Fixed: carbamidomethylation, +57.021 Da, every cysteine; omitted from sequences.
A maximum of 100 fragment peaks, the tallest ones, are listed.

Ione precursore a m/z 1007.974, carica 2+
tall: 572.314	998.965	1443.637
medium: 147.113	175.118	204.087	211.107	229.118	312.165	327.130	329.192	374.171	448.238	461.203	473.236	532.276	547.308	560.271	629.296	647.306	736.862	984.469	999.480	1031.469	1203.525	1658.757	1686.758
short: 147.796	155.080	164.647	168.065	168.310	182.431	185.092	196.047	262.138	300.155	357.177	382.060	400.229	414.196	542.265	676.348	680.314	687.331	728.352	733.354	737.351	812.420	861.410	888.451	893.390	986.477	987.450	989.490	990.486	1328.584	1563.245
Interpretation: [Acetyl]-SVAGGEIRGDTGGEDTAAPGR
Certainty: 0.99
Runners-up: -
Theoretical neutral mass: 2013.9352 Da
Intensity explained: 56%
Protein: dCTP pyrophosphatase 1 (DCTPP1, Q9H773)
Protein's organism: Homo sapiens
Stretches of unproven order: S1-V2, G9-D10, T11-E14, T16-A17, P19-G20
Assignments:
572.314,y6
1443.637,b15
998.965,p-H2O++
312.165,y3-NH3
984.469,b10
1031.469,y11
329.192,y3
736.862,y15++
1686.758,b18
175.118,y1
1203.525,y13
211.107,b2-H2O
229.118,b2
1658.757,y17
812.420,b8
300.155,b3
728.352,y15-NH3++
357.177,b4
687.331,y7
1328.584,b14
414.196,b5
680.314,y14++
400.229,y4
155.080,PG internal

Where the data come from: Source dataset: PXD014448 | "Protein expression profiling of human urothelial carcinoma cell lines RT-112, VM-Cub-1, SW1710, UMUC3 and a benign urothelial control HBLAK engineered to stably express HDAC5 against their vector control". Origin (species): Homo sapiens. Enzyme: trypsin. Fragmentation: HCD; instrument: Q Exactive.